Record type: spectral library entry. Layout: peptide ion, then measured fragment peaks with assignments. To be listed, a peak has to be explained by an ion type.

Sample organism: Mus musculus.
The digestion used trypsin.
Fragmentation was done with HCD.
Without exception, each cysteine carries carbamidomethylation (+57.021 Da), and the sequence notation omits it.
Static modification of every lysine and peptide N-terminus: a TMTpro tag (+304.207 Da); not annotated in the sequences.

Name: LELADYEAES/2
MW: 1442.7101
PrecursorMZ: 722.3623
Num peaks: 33
136.08 67 immonium Y
173.09 7 internal-EA-CO
183.08 3 internal-EA-H2O
185.13 1 internal-LA
187.07 4 internal-AD
201.09 12 internal-EA
217.08 16 y2-H2O
235.09 2 y2
251.10 7 internal-DY-CO
265.12 3 internal-YE-CO
279.10 4 internal-DY
288.12 4 y3-H2O
293.11 10 internal-YE
300.16 4 internal-LAD
364.15 1 internal-YEA
390.30 1 a1
408.14 2 internal-DYE
417.16 1 y4-H2O
418.30 7 b1
479.18 1 internal-ADYE
547.34 20 b2
632.43 1 a3
642.41 1 b3-H2O
660.42 24 b3
713.45 2 b4-H2O
731.46 21 b4
828.48 1 b5-H2O
846.49 100 b5
981.55 4 a6
1009.55 18 b6
1110.60 3 a7
1138.59 21 b7
1209.63 6 b8
ID confidence: firm